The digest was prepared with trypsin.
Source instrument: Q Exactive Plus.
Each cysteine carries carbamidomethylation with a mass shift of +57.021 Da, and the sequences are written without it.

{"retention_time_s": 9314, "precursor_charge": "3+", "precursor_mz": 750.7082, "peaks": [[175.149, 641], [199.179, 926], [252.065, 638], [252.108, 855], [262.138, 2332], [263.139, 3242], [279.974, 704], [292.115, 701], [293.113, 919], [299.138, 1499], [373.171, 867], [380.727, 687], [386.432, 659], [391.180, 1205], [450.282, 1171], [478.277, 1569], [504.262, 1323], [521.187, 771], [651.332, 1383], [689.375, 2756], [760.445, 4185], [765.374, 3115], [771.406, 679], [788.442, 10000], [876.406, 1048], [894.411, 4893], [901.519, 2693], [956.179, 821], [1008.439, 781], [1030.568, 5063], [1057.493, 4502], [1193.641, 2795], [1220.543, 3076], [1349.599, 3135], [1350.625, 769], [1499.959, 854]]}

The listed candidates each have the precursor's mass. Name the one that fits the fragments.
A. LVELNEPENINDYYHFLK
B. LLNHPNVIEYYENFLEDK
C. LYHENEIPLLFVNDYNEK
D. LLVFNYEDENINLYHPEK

Choice B (LLNHPNVIEYYENFLEDK).

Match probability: 99%
Peaks accounted for: {"a2": 199.179, "int NH": 252.108, "y2": 262.138, "int EY": 293.113, "y3-H2O": 373.171, "y3": 391.180, "a4": 450.282, "b4": 478.277, "y4": 504.262, "y5": 651.332, "b6": 689.375, "a7": 760.445, "y6": 765.374, "b7-NH3": 771.406, "b7": 788.442, "y7-H2O": 876.406, "y7": 894.411, "b8": 901.519, "b9": 1030.568, "y8": 1057.493, "b10": 1193.641, "y9": 1220.543, "y10": 1349.599}